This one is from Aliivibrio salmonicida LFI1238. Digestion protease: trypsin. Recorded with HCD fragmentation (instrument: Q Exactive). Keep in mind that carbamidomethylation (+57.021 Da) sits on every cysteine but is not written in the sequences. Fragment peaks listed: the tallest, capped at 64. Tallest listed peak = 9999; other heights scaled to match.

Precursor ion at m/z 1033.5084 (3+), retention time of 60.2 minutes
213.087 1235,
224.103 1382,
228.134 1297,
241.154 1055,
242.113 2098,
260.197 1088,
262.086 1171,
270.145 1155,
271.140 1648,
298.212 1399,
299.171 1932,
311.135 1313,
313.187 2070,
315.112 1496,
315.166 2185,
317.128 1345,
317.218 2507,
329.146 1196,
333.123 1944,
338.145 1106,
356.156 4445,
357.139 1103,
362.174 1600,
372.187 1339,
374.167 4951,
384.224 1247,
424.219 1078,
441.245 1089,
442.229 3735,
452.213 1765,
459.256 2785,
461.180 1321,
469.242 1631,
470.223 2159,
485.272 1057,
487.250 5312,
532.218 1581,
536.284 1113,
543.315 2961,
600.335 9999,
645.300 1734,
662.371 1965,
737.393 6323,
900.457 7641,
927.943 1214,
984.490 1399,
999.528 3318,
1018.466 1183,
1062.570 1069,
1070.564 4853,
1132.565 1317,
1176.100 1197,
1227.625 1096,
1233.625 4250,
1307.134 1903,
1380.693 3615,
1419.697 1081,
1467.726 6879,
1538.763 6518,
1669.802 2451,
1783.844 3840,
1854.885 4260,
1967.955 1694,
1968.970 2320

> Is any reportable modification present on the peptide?
The answer is no.

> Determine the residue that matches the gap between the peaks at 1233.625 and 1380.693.
Peak-to-peak difference 147.068; matches phenylalanine (F), residue mass 147.068.

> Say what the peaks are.
260.197 (y(2) +LK) | 317.218 (y(3) +G) | 543.315 (y(5) +PE) | 600.335 (y(6) +G) | 737.393 (y(7) +H) | 900.457 (y(8) +Y) | 999.528 (y(9) +V) | 1070.564 (y(10) +A) | 1233.625 (y(11) +Y) | 1380.693 (y(12) +F) | 1467.726 (y(13) +S) | 1538.763 (y(14) +A) | 1669.802 (y(15) +M) | 1783.844 (y(16) +N) | 1854.885 (y(17) +A) | 927.943 (y(17)(2+)) | 1967.955 (y(18) +L) | 984.490 (y(18)(2+)) | 1176.100 (y(22)(2+)) | 374.167 (b(4)) | 487.250 (b(5) +I) | 1018.466 (b(10)) | 242.113 (b(3)-H2O) | 356.156 (b(4)-H2O) | 357.139 (b(4)-NH3) | 469.242 (b(5)-H2O) | 470.223 (b(5)-NH3) | 459.256 (a(5)) | 228.134 (internal NI) | 262.086 (internal CT) | 271.140 (internal AQA) | 298.212 (internal ALL) | 299.171 (internal LAN) | 313.187 (internal QAL) | 315.112 (internal CTA-H2O) | 315.166 (internal SNI) | 317.128 (internal ANM) | 333.123 (internal CTA) | 372.187 (internal TAQA) | 384.224 (internal AQAL) | 461.180 (internal CTAQ) | 1968.970 (y(18) isotope)

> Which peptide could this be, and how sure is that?
ATSNICTAQALLANMASFYAVYHGPEGLK 0.99